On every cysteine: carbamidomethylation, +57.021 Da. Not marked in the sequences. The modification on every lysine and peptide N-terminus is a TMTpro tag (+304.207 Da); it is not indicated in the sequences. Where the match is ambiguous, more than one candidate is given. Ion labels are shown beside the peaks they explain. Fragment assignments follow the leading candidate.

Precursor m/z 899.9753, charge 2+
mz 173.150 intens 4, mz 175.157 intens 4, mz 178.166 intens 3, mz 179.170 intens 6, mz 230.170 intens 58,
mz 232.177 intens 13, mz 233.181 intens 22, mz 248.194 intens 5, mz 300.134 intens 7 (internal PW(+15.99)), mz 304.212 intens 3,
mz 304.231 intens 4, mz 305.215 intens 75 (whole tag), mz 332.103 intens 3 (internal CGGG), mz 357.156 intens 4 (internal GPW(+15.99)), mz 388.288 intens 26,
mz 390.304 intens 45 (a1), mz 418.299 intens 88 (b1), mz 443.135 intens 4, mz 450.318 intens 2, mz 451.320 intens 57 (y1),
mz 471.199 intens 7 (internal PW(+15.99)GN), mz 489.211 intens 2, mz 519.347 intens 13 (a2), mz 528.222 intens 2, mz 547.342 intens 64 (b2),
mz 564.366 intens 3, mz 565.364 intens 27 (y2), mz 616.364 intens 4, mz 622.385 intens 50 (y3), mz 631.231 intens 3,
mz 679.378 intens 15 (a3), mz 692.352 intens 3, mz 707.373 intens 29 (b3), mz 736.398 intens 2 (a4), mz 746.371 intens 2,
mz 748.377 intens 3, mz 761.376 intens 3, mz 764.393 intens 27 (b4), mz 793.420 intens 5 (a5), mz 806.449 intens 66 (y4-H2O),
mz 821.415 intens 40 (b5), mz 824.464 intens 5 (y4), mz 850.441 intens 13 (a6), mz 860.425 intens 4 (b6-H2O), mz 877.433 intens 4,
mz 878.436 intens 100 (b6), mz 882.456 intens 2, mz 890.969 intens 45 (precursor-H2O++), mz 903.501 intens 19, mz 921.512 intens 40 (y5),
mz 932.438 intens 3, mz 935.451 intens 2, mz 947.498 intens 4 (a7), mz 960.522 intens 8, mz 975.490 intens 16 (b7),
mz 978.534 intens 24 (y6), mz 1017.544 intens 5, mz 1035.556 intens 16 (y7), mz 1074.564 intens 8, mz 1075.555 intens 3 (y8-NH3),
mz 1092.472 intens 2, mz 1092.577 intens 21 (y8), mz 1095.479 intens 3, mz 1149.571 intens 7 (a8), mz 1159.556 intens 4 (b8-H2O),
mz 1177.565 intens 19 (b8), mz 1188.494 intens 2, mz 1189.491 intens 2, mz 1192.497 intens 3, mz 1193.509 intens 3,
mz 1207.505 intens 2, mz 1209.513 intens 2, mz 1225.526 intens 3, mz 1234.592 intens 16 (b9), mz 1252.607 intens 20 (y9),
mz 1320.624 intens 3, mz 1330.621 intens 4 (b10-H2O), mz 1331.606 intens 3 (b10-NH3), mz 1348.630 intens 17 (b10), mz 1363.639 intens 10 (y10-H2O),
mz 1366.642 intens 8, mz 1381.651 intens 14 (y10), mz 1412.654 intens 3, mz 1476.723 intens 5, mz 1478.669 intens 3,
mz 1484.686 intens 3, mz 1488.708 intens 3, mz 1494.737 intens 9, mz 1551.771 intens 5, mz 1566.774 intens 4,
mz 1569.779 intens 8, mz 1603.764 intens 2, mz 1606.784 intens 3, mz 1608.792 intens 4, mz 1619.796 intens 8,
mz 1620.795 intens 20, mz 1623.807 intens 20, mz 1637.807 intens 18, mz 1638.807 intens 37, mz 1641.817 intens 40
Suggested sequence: LECGGGPW(+15.99)GNK, probability 90%
PTMs: oxidation on W8 | Molecular formula: C66[13C]14H125N17[15N]4O23S | Precursor mass error: +1.7 ppm | Share of listed intensity explained: 69% | Bonds covered: 10 of 10 | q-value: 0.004 | Protein's organism: Homo sapiens

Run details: Conditions of this sample: organism: Homo sapiens; influenza A virus; strain: A549; material: cells; fraction: F13. Proteins were digested with trypsin. Fragmented using HCD.